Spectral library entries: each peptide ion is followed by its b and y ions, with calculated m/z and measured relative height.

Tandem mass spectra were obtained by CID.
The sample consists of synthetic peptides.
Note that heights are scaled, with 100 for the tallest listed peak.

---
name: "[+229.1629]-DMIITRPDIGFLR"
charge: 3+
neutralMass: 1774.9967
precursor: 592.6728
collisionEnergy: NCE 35
peaks:
  - [175.119, 5, "y1"]
  - [288.203, 1, "y2"]
  - [345.197, 17, "b1"]
  - [409.232, 4, "y7^2"]
  - [435.271, 2, "y3"]
  - [476.238, 32, "b2"]
  - [480.281, 26, "b6^2"]
  - [487.283, 2, "y8^2"]
  - [492.293, 12, "y4"]
  - [528.807, 2, "b7^2"]
  - [537.806, 13, "y9^2"]
  - [586.321, 55, "b8^2"]
  - [605.377, 100, "y5"]
  - [642.863, 5, "b9^2"]
  - [650.890, 6, "y11^2"]
  - [671.374, 28, "b10^2"]
  - [702.406, 26, "b4"]
  - [716.411, 44, "y12^2"]
  - [720.404, 6, "y6"]
  - [744.908, 75, "b11^2"]
  - [801.450, 48, "b12^2"]
  - [803.453, 9, "b5"]
  - [817.457, 47, "y7"]

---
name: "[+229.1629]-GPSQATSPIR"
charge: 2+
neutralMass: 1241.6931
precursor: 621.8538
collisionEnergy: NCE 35
peaks:
  - [175.119, 6, "y1"]
  - [287.192, 29, "b1"]
  - [288.203, 3, "y2"]
  - [384.244, 2, "b2"]
  - [385.256, 20, "y3"]
  - [386.719, 2, "y7^2"]
  - [430.235, 2, "y8^2"]
  - [471.276, 14, "b3"]
  - [472.288, 19, "y4"]
  - [478.762, 10, "y9^2"]
  - [573.336, 21, "y5"]
  - [599.335, 100, "b4"]
  - [644.373, 32, "y6"]
  - [670.372, 36, "b5"]
  - [771.420, 47, "b6"]
  - [772.431, 25, "y7"]
  - [858.452, 96, "b7"]
  - [859.463, 42, "y8"]
  - [955.505, 4, "b8"]
  - [956.516, 59, "y9"]
  - [1068.589, 67, "b9"]

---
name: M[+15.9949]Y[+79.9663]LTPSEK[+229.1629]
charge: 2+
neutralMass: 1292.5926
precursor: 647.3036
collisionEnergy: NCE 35
peaks:
  - [345.205, 1, "y4^2"]
  - [376.276, 9, "y1"]
  - [391.072, 14, "b2"]
  - [504.156, 19, "b3"]
  - [505.318, 6, "y2"]
  - [592.350, 5, "y3"]
  - [605.204, 54, "b4"]
  - [689.403, 100, "y4"]
  - [789.289, 2, "b6"]
  - [790.451, 25, "y5"]
  - [903.535, 10, "y6"]
  - [918.331, 4, "b7"]

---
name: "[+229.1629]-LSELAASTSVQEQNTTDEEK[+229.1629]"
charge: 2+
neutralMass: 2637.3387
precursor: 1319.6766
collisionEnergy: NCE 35
peaks:
  - [376.276, 7, "y1"]
  - [430.286, 12, "b2"]
  - [505.318, 19, "y2"]
  - [559.329, 65, "b3"]
  - [634.361, 68, "y3"]
  - [672.413, 62, "b4"]
  - [725.847, 2, "y10^2"]
  - [743.450, 100, "b5"]
  - [749.388, 18, "y4"]
  - [814.487, 82, "b6"]
  - [850.436, 24, "y5"]
  - [869.421, 2, "y13^2"]
  - [901.519, 45, "b7"]
  - [912.937, 4, "y14^2"]
  - [948.455, 1, "y15^2"]
  - [951.483, 24, "y6"]
  - [983.974, 2, "y16^2"]
  - [1002.567, 17, "b8"]
  - [1040.516, 2, "y17^2"]
  - [1065.526, 41, "y7"]
  - [1089.599, 19, "b9"]
  - [1148.553, 2, "y19^2"]
  - [1188.667, 10, "b10"]
  - [1193.585, 26, "y8"]
  - [1322.627, 2, "y9"]
  - [1445.769, 30, "b12"]
  - [1450.686, 42, "y10"]
  - [1549.754, 25, "y11"]
  - [1573.827, 21, "b13"]
  - [1636.786, 43, "y12"]
  - [1687.870, 14, "b14"]
  - [1737.834, 30, "y13"]
  - [1788.918, 10, "b15"]
  - [1824.866, 44, "y14"]
  - [1889.965, 6, "b16"]
  - [1895.903, 29, "y15"]
  - [1966.940, 19, "y16"]

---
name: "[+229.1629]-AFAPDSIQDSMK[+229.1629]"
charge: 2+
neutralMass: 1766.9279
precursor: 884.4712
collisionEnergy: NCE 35
peaks:
  - [301.207, 22, "b1"]
  - [376.276, 17, "y1"]
  - [448.276, 51, "b2"]
  - [507.316, 8, "y2"]
  - [519.313, 61, "b3"]
  - [576.792, 2, "y8^2"]
  - [594.348, 100, "y3"]
  - [616.366, 2, "b4"]
  - [625.318, 7, "y9^2"]
  - [660.837, 1, "y10^2"]
  - [709.375, 14, "y4"]
  - [731.393, 82, "b5"]
  - [818.425, 11, "b6"]
  - [837.434, 19, "y5"]
  - [931.509, 11, "b7"]
  - [950.518, 6, "y6"]
  - [1037.550, 88, "y7"]
  - [1059.567, 8, "b8"]
  - [1152.577, 5, "y8"]
  - [1174.594, 74, "b9"]
  - [1249.630, 100, "y9"]
  - [1261.626, 5, "b10"]
  - [1320.667, 24, "y10"]
  - [1392.667, 7, "b11"]
  - [1467.735, 17, "y11"]

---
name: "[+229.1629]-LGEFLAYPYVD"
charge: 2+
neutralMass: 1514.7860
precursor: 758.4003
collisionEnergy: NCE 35
peaks:
  - [233.113, 6, "y2"]
  - [493.229, 62, "y4"]
  - [656.293, 18, "y5"]
  - [676.387, 1, "b4"]
  - [727.330, 6, "y6"]
  - [789.471, 6, "b5"]
  - [860.508, 26, "b6"]
  - [1023.571, 100, "b7"]
  - [1283.687, 5, "b9"]

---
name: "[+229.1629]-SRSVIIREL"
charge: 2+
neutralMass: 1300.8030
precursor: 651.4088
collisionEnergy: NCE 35
peaks:
  - [386.748, 11, "b5^2"]
  - [417.246, 5, "y3"]
  - [443.290, 16, "b6^2"]
  - [473.303, 16, "b2"]
  - [521.340, 84, "b7^2"]
  - [530.330, 68, "y4"]
  - [585.861, 68, "b8^2"]
  - [643.414, 100, "y5"]
  - [742.482, 11, "y6"]
  - [772.488, 16, "b5"]
  - [829.514, 37, "y7"]
  - [885.572, 21, "b6"]

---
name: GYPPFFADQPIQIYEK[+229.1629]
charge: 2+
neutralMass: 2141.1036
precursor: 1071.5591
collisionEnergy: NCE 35
peaks:
  - [376.276, 3, "y1"]
  - [505.318, 2, "y2"]
  - [668.382, 2, "y3"]
  - [709.334, 1, "b6"]
  - [780.372, 4, "b7"]
  - [781.466, 1, "y4"]
  - [790.930, 2, "y11^2"]
  - [895.398, 1, "b8"]
  - [961.517, 100, "y14^2"]
  - [1022.608, 4, "y6"]
  - [1023.457, 3, "b9"]
  - [1043.048, 6, "y15^2"]
  - [1119.661, 9, "y7"]
  - [1120.510, 4, "b10"]
  - [1233.594, 1, "b11"]
  - [1247.720, 5, "y8"]
  - [1362.747, 3, "y9"]
  - [1433.784, 3, "y10"]
  - [1474.737, 2, "b13"]
  - [1580.852, 1, "y11"]
  - [1766.842, 2, "b15"]
  - [1824.973, 1, "y13"]

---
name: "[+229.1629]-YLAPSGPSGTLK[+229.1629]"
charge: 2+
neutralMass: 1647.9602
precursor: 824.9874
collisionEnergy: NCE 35
peaks:
  - [376.276, 10, "y1"]
  - [393.234, 24, "b1"]
  - [489.360, 5, "y2"]
  - [506.318, 40, "b2"]
  - [536.814, 4, "y9^2"]
  - [572.332, 2, "y10^2"]
  - [577.355, 67, "b3"]
  - [590.407, 2, "y3"]
  - [647.429, 4, "y4"]
  - [674.407, 1, "b4"]
  - [734.461, 1, "y5"]
  - [761.440, 6, "b5"]
  - [818.461, 1, "b6"]
  - [831.514, 5, "y6"]
  - [888.535, 10, "y7"]
  - [975.567, 6, "y8"]
  - [1002.546, 2, "b8"]
  - [1072.620, 100, "y9"]
  - [1143.657, 27, "y10"]
  - [1160.615, 3, "b10"]
  - [1256.741, 13, "y11"]
  - [1273.699, 5, "b11"]

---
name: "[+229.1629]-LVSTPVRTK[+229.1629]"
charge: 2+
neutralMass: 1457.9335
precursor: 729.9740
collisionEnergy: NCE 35
peaks:
  - [343.254, 69, "b1"]
  - [376.276, 50, "y1"]
  - [415.276, 12, "y5^2"]
  - [442.323, 45, "b2"]
  - [465.800, 10, "y6^2"]
  - [477.323, 21, "y2"]
  - [491.816, 10, "b7^2"]
  - [509.316, 7, "y7^2"]
  - [529.355, 29, "b3"]
  - [542.340, 10, "b8^2"]
  - [558.851, 7, "y8^2"]
  - [630.402, 45, "b4"]
  - [633.424, 17, "y3"]
  - [826.524, 10, "b6"]
  - [829.546, 55, "y5"]
  - [930.593, 17, "y6"]
  - [982.625, 14, "b7"]
  - [1017.625, 100, "y7"]
  - [1083.672, 17, "b8"]
  - [1116.694, 79, "y8"]

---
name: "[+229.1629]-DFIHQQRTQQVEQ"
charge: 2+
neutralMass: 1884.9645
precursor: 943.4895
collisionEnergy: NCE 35
peaks:
  - [345.197, 12, "b1"]
  - [492.266, 11, "b2"]
  - [577.817, 2, "b7^2"]
  - [605.350, 16, "b3"]
  - [628.341, 1, "b8^2"]
  - [631.305, 1, "y5"]
  - [641.318, 1, "y10^2"]
  - [692.370, 8, "b9^2"]
  - [697.860, 3, "y11^2"]
  - [742.409, 16, "b4"]
  - [756.399, 35, "b10^2"]
  - [771.395, 6, "y12^2"]
  - [805.934, 34, "b11^2"]
  - [870.467, 100, "b5"]
  - [888.453, 7, "y7"]
  - [998.526, 5, "b6"]
  - [1016.512, 8, "y8"]
  - [1144.571, 10, "y9"]
  - [1154.627, 3, "b7"]
  - [1255.674, 2, "b8"]
  - [1281.629, 14, "y10"]
  - [1383.733, 2, "b9"]
  - [1394.714, 2, "y11"]
  - [1511.792, 2, "b10"]
  - [1541.782, 11, "y12"]
  - [1610.860, 1, "b11"]

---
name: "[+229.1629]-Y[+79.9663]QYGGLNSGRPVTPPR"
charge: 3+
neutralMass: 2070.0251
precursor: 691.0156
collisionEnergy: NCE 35
peaks:
  - [272.172, 1, "y2"]
  - [333.700, 3, "y6^2"]
  - [369.224, 22, "y3"]
  - [411.751, 4, "y7^2"]
  - [440.262, 7, "y8^2"]
  - [470.272, 9, "y4"]
  - [473.200, 10, "b1"]
  - [483.778, 13, "y9^2"]
  - [540.799, 9, "y10^2"]
  - [569.341, 3, "y5"]
  - [597.341, 10, "y11^2"]
  - [601.258, 15, "b2"]
  - [625.852, 17, "y12^2"]
  - [654.363, 22, "y13^2"]
  - [666.393, 100, "y6"]
  - [703.327, 27, "b10^2"]
  - [735.894, 21, "y14^2"]
  - [751.853, 1, "b11^2"]
  - [764.322, 15, "b3"]
  - [799.924, 18, "y15^2"]
  - [801.387, 10, "b12^2"]
  - [821.343, 20, "b4"]
  - [822.494, 7, "y7"]
  - [851.911, 5, "b13^2"]
  - [878.365, 23, "b5"]
  - [879.516, 11, "y8"]
  - [900.438, 8, "b14^2"]
  - [948.964, 18, "b15^2"]
  - [966.548, 1, "y9"]
  - [991.449, 17, "b6"]
  - [1105.492, 9, "b7"]
  - [1249.545, 3, "b9"]
  - [1250.696, 3, "y12"]